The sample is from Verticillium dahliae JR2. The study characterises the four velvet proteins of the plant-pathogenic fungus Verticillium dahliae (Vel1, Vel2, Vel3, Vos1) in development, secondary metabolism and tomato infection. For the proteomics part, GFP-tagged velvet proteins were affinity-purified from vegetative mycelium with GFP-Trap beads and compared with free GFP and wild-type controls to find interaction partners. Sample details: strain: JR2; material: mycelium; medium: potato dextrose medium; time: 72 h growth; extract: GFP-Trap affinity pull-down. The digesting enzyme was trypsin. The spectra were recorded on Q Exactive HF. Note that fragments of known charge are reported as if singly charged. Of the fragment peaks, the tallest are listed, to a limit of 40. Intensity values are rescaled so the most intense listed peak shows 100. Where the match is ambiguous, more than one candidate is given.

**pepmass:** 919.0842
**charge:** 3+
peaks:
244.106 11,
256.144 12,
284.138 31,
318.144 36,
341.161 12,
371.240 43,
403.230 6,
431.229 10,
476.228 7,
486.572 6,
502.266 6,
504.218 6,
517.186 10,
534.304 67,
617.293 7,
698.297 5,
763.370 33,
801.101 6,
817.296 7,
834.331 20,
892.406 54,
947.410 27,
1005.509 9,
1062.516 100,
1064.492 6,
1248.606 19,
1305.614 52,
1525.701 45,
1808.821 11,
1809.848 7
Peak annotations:
371.240: y3 +PVR
534.304: y4 +Y
763.370: y6 +ND
892.406: y7 +E
1005.509: y8 +L
1062.516: y9 +G
1248.606: y10 +W
1305.614: y11 +G
1525.701: y13 +GY
1808.821: y15 +PW
517.186: b5
834.331: b8 +PGY
947.410: b9 +I
817.296: b8-NH3
244.106: WG internal
256.144: PW-CO internal
284.138: PW internal
318.144: PGY internal
341.161: PWG internal
431.229: PGYI internal
504.218: PWGY internal
Call: ADTNDPGYIPWGYGWGLENDYPVR (0.99)
PTMs: none
Matched intensity: 92%
Backbone bonds with an ion: 12 of 23
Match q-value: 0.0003
Source protein: ABM domain-containing protein (BJF96_g738, A0A2J8EZR6)
Species: Verticillium dahliae
Neutral mass: 2754.231 Da
Residues whose order the peaks leave open: A1-D5, P6-Y8, P10-W11, G12-Y13, N19-D20, P22-R24